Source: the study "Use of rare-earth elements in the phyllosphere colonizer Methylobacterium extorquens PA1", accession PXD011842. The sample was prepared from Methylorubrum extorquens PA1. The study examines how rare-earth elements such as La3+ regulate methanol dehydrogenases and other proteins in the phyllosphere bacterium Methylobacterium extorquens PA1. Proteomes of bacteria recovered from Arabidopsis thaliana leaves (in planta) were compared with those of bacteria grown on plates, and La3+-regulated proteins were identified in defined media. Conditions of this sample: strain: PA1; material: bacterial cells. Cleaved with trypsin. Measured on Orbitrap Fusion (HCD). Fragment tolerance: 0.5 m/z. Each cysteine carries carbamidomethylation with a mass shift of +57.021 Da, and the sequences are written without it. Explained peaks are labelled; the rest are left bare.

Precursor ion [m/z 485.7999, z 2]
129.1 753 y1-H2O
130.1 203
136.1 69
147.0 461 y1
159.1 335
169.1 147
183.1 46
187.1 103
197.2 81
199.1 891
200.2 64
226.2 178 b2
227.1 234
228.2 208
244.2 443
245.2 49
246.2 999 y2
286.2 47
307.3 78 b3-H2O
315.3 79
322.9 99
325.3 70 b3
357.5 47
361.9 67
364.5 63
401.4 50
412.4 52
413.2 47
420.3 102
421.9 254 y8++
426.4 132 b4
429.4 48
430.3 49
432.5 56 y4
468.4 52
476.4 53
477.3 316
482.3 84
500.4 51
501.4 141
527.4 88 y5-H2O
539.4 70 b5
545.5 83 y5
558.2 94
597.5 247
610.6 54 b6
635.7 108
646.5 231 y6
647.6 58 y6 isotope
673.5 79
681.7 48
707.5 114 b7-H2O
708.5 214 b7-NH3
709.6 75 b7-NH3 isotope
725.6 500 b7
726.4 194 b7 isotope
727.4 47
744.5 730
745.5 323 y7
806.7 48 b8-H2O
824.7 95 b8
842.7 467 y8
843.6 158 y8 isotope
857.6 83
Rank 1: KPVTLADVK - 99%
Mods: none | Chemical formula: C44H79N11O13 | Intensity explained: 50% | Backbone bonds with an ion: 8 of 8 | From protein: Formate--tetrahydrofolate ligase (fhs, A9VZT0)